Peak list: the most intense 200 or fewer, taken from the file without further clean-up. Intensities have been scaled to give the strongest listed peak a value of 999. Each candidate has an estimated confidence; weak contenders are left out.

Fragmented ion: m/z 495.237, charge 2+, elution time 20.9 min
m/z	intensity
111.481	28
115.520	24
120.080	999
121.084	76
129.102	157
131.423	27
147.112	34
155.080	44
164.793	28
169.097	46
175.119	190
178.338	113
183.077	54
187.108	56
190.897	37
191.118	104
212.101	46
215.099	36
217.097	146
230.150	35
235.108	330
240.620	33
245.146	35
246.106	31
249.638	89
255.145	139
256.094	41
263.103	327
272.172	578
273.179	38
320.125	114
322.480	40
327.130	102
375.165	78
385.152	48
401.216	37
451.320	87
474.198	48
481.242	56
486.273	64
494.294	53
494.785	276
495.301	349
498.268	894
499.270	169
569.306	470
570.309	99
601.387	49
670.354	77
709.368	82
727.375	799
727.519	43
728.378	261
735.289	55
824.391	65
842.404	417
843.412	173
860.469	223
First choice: FDGTAPEPR - 99%
Backbone bonds with an ion: 8 of 8 | Order not shown by the fragments: none
Annotation:
  175.12 y1
  272.17 y2
  401.22 y3
  498.27 y4
  249.64 y4^2
  569.31 y5
  670.35 y6
  727.38 y7
  842.40 y8
  263.10 b2
  320.13 b3
  255.15 y2-NH3
  481.24 y4-NH3
  709.37 y7-H2O
  824.39 y8-H2O
  474.20 b5-H2O
  235.11 a2
  169.10 int. AP
  120.08 imm. F
  121.08 imm. F+i
  499.27 y4+i
  570.31 y5+i
  728.38 y7+i
  843.41 y8+i

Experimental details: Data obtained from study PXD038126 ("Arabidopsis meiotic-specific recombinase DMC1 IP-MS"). Species sampled: Arabidopsis thaliana. The study searched for regulators of the meiotic recombinase DMC1 stability in Arabidopsis by anti-FLAG immunoprecipitation-mass spectrometry of DMC1-FLAG transgenic plants, with empty-vector (FLAG) plants used to remove background interactors. Candidate interactors were analysed for GO enrichment and DMC1 ubiquitination sites were mapped. Sample details: treatment: anti-FLAG immunoprecipitation. Protein cleavage by trypsin. Acquisition details: instrument Orbitrap Fusion Lumos, fragmentation HCD.